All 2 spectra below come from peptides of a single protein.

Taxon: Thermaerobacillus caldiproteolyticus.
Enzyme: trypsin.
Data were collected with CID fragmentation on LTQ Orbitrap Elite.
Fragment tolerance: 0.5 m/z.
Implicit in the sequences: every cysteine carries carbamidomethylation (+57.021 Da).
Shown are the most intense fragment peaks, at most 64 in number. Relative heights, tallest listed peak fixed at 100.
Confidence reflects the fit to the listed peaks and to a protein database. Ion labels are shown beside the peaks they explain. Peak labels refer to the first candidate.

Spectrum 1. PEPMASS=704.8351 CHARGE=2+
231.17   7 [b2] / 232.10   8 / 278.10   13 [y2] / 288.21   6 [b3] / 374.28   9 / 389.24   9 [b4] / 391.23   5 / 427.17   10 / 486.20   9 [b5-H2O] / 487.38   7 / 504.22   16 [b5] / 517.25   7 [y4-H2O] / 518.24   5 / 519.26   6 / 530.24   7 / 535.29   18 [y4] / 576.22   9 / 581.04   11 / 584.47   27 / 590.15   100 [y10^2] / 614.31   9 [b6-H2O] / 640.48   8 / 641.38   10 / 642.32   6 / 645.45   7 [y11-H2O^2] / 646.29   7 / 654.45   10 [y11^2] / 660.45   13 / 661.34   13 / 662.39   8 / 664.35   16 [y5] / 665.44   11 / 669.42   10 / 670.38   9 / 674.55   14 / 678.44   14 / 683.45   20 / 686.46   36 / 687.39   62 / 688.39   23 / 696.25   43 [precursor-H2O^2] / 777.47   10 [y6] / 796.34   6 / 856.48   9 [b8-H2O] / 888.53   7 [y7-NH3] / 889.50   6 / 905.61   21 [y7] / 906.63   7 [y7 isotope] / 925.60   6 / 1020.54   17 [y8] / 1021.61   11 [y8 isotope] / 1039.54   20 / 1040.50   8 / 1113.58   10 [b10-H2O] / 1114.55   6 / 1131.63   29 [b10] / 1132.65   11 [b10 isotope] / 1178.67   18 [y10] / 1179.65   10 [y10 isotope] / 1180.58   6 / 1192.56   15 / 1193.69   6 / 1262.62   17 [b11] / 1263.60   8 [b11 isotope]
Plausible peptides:
  TEGTDQIEKEMK [0.99]

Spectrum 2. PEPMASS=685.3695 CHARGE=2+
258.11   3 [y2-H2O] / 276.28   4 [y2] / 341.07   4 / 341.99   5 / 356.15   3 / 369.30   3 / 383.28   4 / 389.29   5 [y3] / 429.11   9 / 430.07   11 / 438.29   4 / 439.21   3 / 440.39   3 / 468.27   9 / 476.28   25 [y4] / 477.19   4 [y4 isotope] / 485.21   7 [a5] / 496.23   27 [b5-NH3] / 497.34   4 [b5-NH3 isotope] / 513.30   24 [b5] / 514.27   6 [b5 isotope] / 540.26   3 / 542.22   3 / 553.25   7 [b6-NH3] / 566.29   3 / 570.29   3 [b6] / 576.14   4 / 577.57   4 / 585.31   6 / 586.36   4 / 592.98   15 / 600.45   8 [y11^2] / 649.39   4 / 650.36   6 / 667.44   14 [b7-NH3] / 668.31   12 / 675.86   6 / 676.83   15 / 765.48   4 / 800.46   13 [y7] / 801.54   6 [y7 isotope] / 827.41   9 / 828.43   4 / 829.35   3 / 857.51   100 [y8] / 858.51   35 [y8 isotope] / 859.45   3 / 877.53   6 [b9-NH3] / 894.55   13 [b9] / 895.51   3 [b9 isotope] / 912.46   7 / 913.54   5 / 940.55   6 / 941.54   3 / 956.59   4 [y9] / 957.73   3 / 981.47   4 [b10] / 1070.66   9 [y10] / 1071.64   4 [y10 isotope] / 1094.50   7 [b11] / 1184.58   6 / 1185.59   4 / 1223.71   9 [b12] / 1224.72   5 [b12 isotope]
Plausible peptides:
  GIENVGNPISLEK [0.99]

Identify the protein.
Iron complex transport system substrate-binding protein (HNR31_002024, A0A7V9Z752).

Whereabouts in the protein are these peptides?
GIENVGNPISLEK (103-115), TEGTDQIEKEMK (267-278).

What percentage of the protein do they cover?
That is 25 of 327 residues, so 8%.